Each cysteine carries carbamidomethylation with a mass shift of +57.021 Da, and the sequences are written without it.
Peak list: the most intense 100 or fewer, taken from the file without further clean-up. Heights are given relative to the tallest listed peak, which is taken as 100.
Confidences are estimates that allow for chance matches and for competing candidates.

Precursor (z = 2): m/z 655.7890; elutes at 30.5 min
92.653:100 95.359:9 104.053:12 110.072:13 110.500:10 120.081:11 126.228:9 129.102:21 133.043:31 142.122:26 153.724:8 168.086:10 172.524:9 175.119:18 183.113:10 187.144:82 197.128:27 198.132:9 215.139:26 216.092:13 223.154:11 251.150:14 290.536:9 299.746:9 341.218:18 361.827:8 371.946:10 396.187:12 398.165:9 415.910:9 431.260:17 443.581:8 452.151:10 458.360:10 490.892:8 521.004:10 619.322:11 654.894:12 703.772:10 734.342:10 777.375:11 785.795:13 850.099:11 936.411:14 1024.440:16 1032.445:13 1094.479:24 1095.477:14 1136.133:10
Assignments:
m/z 104.05: immonium M
m/z 133.04: immonium C(cam)
m/z 175.12: y1
m/z 187.14: a2
m/z 197.13: b2-18
m/z 198.13: b2-18 iso1
m/z 215.14: b2
m/z 619.32: y5
m/z 734.34: y6
m/z 936.41: y8
m/z 1032.45: y9-64
Interpretation: TLCSDDTPM[Oxidation]VR
Match probability: 99%
Molecular formula: C51H87N15O21S2 | Theoretical neutral mass: 1309.5642 Da | Error: -0.6 ppm | Share of listed intensity explained: 32% | Backbone bonds with an ion: 5 of 10 | From protein: Protein phosphatase 2, regulatory subunit A, beta b (PPP2R1B, A0A671WF64) | Taxon: Sparus aurata | Measured neutral mass: 1309.563 Da | Order taken from the database: T1-L2, S4-D5, T7-V10

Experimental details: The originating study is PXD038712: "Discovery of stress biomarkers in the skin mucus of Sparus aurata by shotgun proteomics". Species: Sparus aurata. Experimental condition: material: skin mucus; treatment: hypoxia. Digestion was done with trypsin. What were the spectra measured on? Q Exactive.